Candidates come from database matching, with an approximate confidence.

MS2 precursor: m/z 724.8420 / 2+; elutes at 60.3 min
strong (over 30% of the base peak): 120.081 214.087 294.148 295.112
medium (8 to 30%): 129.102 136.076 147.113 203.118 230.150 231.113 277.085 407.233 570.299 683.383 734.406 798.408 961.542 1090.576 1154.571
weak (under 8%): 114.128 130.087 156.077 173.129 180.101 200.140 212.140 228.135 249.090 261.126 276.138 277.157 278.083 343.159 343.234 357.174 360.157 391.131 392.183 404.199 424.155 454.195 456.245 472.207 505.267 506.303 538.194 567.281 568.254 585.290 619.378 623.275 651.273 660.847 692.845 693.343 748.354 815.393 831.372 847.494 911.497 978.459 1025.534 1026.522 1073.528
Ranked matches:
1. FM[+15.9949]ENLDLYIM[+15.9949]K | almost certain
Modifications: oxidation on M2 and oxidation on M10
Molecular formula: C65H101N13O20S2
Theoretical neutral mass: 1447.6727 Da
Precursor error: -2.3 ppm
Intensity explained: 69%
Cleavages seen: 9 of 10
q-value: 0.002
Taxon: Plasmodium falciparum
Measured neutral mass: 1447.669 Da
Identified fragments: 120.08 Imm-F; 129.10 y1-H2O; 130.09 y1-NH3; 136.08 Imm-Y; 147.11 y1; 200.14 internal-NL-CO; 228.14 internal-NL; 230.15 y2-CH4SO; 231.11 b2-CH4SO; 249.09 internal-M[+15.9949]E-CO; 261.13 internal-IM[+15.9949]; 276.14 y2-H2O; 277.09 internal-M[+15.9949]E; 277.16 internal-LY; 294.15 y2; 295.11 b2; 343.16 internal-NLD; 343.23 y3-CH4SO; 357.17 internal-ENL; 360.16 b3-CH4SO; 391.13 internal-M[+15.9949]EN; 392.18 internal-DLY; 407.23 y3; 424.16 b3; 456.25 y7²⁺; 472.21 internal-ENLD; 505.27 internal-LDLY; 538.19 b4; 570.30 y4; 651.27 b5; 683.38 y5; 692.85 p-CH4SO²⁺; 693.34 p-CH4SO²⁺ isotope; 734.41 y6-CH4SO; 798.41 y6; 815.39 b7-CH4SO; 847.49 y7-CH4SO; 911.50 y7; 961.54 y8-CH4SO; 978.46 b8-CH4SO; 1025.53 y8; 1090.58 y9-CH4SO; 1154.57 y9

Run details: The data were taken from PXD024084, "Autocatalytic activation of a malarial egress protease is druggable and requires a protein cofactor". Sampled organism(s): Plasmodium falciparum 3D7. The study examines how the malaria parasite egress protease SERA6 is activated at egress. Internally HA-tagged SERA6 (SERA6-mTAP) was immunoprecipitated from schizonts sampled over the course of egress. Coomassie-stained gel bands were analysed by peptide mapping to define the processed SERA6 species and co-purifying proteins. Schizont lysates were immunoprecipitated with anti-HA magnetic beads, separated by SDS-PAGE, and Coomassie bands were excised and digested in-gel with trypsin. Nano-LC on a C18 EasySpray column, DDA on an Orbitrap Fusion Lumos. Sample details: material: schizonts (in human erythrocytes); extract: anti-HA immunoprecipitate, SDS-PAGE gel band; fraction: gel band I. The digesting enzyme was trypsin. For these measurements the instrument was Orbitrap Fusion Lumos and fragmentation was done by HCD.